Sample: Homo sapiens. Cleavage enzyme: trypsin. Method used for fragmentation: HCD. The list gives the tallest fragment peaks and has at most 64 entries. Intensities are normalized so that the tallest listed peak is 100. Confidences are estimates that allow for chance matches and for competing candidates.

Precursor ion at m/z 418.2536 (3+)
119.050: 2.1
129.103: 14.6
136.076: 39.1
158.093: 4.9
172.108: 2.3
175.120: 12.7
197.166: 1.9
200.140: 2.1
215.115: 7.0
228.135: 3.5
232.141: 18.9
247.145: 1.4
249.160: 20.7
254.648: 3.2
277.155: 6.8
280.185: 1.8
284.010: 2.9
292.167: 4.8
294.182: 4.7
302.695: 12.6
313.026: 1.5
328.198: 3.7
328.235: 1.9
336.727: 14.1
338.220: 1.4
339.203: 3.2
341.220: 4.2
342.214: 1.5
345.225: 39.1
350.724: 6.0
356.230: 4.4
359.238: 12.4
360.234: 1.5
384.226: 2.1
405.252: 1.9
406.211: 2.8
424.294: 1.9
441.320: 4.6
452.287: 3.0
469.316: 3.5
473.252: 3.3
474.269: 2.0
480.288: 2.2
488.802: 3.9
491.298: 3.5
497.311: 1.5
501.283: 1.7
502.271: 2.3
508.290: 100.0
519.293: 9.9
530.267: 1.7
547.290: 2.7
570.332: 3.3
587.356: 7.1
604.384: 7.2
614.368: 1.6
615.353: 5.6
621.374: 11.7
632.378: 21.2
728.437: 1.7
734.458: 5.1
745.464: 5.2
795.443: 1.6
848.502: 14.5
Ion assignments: y1 (175.120), y2 (232.141), y3 (345.225), y4 (508.290), y4++ (254.648), y5 (621.374), y6 (734.458), y7 (848.502), y8++ (488.802), y9++ (570.332), b2 (277.155), b3 (405.252), b4 (519.293), b5 (632.378), b6 (745.464), y1-NH3 (158.093), y2-NH3 (215.115), y3-NH3 (328.198), y8-NH3++ (480.288), b4-H2O (501.283), b4-NH3 (502.271), b5-H2O (614.368), b5-NH3 (615.353), b6-NH3 (728.437), a2 (249.160), a4 (491.298), a5 (604.384), NL-CO internal (200.140), NL internal (228.135), YK internal (292.167), NLL internal (341.220), KNL internal (356.230), YKN internal (406.211), KNLL internal (469.316), immonium Y (136.076)
Putative IDs:
1) LYKNLLYLGR, confident
Formula: C60H97N15O14
Calculated mass: 1251.7339 Da
Precursor mass error: +4.0 ppm
Explained intensity: 76%
Measured neutral mass: 1251.739 Da
Order not fixed by the main ion series: none